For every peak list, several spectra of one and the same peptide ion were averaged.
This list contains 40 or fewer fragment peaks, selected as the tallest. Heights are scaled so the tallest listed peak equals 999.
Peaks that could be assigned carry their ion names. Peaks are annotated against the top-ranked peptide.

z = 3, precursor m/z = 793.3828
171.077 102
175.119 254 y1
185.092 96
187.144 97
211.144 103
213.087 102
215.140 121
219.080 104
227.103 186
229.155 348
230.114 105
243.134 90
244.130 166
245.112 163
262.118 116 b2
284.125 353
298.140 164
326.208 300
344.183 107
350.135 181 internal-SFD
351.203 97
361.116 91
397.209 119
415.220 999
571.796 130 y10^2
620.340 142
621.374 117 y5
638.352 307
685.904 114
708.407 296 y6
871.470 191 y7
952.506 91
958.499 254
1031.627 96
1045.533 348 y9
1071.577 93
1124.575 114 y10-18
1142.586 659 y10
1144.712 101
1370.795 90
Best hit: FNTYVVSFDYPSSYSSVFLR, probability 0.90
Modified residues: none | Calculated mass: 2377.1267 Da | Intensity explained: 31% | Source protein: Endoribonuclease antitoxin GhoS (ghoS, P0AF61) | Residues: 7-26 | Species: Escherichia coli

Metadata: Sample: Escherichia coli. Precursor fragmentation: HCD.